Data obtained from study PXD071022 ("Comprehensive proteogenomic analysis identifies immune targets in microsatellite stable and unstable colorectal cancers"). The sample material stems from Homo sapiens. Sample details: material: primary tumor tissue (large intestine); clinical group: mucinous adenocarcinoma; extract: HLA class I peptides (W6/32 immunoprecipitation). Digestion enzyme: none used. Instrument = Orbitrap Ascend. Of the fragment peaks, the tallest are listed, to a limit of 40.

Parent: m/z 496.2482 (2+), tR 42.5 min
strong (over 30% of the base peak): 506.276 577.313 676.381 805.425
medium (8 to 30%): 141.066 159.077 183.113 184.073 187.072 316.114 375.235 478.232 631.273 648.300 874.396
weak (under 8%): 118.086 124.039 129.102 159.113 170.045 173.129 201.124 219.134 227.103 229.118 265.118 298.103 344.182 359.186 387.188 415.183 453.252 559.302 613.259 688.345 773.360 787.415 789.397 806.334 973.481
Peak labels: 118.086 -> y1; 159.077 -> a2; 187.072 -> b2; 201.124 -> y2-H2O; 219.134 -> y2; 229.118 -> int EV; 298.103 -> b3-H2O; 316.114 -> b3; 359.186 -> int AMR; 375.235 -> y3; 387.188 -> b7++; 415.183 -> b4; 506.276 -> y4; 559.302 -> y5-H2O; 577.313 -> y5; 676.381 -> y6; 773.360 -> b7; 787.415 -> y7-H2O; 805.425 -> y7
Assignment: GEEVAMRTV (confidence 0.99)
PTMs: none; Chemical formula: C40H70N12O15S; Monoisotopic mass: 990.4804 Da; Explained intensity: 70%; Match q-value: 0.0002; From protein: Lamin-B2 (LMNB2, Q03252); Protein's organism: Homo sapiens; Precursor neutral mass: 990.482 Da